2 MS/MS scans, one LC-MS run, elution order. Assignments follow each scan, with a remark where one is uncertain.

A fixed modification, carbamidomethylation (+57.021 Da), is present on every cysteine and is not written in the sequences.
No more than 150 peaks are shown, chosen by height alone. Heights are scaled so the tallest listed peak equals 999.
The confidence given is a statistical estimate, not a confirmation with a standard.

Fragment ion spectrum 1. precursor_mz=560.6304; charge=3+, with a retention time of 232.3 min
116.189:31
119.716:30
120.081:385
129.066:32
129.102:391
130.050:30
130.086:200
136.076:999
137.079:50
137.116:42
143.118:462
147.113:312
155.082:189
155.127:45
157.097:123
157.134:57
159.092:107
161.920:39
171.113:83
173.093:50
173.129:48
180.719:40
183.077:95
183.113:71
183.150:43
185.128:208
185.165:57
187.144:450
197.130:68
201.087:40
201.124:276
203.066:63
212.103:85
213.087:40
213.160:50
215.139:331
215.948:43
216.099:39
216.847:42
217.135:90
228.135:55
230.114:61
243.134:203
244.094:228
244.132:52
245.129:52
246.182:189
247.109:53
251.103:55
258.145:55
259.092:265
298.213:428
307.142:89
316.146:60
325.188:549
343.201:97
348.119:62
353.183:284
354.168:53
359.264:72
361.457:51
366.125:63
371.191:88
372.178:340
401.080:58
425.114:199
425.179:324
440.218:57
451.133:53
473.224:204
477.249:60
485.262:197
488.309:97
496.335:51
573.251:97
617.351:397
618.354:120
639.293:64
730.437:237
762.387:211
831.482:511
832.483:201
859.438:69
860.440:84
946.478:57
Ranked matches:
1) EAGISDYLTIEELVK | high
Modified residues: none | Explained intensity: 43% | Species: Homo sapiens
Fragment assignments: imm(Y) at 136.076, y7 at 831.482, y5 at 617.351, y1-H2O at 129.102, int(IEE) at 372.178, y1 at 147.113, b4-H2O at 353.183, y6 at 730.437, int(TIEE) at 473.224, y7+i at 832.483, y1-NH3 at 130.086, int(IEEL) at 485.262, y2 at 246.182, y5+i at 618.354, y4 at 488.309, a4 at 343.201, b6 at 573.251, b2-H2O at 183.077, b4 at 371.191, y3 at 359.264, a3 at 230.114, b5-H2O at 440.218, int(GIS) at 258.145, int(IEE-H2O) at 354.168, a2 at 173.093, imm(Y)+i at 137.079, b2 at 201.087

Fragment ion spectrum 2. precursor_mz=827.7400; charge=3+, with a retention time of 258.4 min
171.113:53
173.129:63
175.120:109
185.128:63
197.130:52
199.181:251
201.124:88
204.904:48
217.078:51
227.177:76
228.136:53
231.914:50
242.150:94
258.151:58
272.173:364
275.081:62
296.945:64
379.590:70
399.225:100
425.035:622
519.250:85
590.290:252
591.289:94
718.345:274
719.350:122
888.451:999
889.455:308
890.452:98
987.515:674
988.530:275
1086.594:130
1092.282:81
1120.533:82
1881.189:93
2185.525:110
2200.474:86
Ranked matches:
1) LLGDASVSFTENCVVGIQANTER via the M+1 peak | medium
2) LLGDASVSFTEN(+0.98)CVVGIQANTER | very low
The extra dalton could be deamidation or an isotope peak.
Species: Homo sapiens
Fragment assignments for the leading candidate: y8 at 888.451, y9 at 987.515, y8+i at 889.455, y6 at 718.345, y5 at 590.290, a2 at 199.181, y10 at 1086.594, y6+i at 719.350, y1 at 175.120, b4 at 399.225, y8+2i at 890.452, int(IQ) at 242.150, y5+i at 591.289, y4 at 519.250, b11 at 1120.533, b2 at 227.177, int(NC) at 275.081, int(LG) at 171.113

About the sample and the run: Source species: Homo sapiens. Recorded for this sample: material: eutopic endometrial stromal cells; method: SILAC spike-in standard, Q Exactive LC-MS/MS. Digestion was done with trypsin. Frag. method: HCD.